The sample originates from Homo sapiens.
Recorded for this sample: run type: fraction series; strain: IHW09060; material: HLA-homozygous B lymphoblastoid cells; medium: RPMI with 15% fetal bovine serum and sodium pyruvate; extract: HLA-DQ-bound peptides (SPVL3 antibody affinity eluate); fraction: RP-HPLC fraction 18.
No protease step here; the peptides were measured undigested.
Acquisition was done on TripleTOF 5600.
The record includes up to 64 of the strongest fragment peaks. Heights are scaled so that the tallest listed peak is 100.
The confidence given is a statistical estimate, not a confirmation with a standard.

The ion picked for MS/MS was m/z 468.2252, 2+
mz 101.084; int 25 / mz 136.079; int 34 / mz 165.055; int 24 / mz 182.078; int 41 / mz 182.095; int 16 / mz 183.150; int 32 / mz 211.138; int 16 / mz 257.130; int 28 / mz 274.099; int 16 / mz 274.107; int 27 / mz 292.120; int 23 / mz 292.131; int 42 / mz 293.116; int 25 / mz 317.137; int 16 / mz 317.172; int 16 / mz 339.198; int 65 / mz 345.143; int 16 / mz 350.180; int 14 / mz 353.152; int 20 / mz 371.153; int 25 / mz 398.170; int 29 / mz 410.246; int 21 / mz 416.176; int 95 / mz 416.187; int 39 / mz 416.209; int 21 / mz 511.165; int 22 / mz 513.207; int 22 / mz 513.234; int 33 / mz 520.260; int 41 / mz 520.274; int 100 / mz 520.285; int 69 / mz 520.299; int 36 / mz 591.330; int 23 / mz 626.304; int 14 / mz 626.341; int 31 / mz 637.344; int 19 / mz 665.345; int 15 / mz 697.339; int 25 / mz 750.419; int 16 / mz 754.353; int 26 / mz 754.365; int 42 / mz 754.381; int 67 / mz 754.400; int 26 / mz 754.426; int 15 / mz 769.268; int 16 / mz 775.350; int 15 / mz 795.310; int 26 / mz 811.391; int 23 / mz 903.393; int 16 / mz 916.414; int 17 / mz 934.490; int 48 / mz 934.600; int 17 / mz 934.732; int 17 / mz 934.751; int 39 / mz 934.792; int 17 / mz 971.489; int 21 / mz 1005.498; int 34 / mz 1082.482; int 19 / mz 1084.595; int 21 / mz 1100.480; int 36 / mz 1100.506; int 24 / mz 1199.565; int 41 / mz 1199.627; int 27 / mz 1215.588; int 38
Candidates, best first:
1. ASDAAPLQY, probability 65%
2. GSAEAPLQY, probability 30%
The evidence is split between these peptides.
Precursor neutral mass: 934.436 Da
Fragment ions (best match):
182.078: y1 +Y
520.274: y4 +PLQ
591.330: y5 +A
274.107: b3 +ASD
345.143: b4 +A
416.176: b5 +A
513.234: b6 +P
626.304: b7 +L
754.381: b8 +Q
292.131: y2-H2O
293.116: y2-NH3
398.170: b5-H2O
410.246: int(APLQ)
136.079: imm(Y)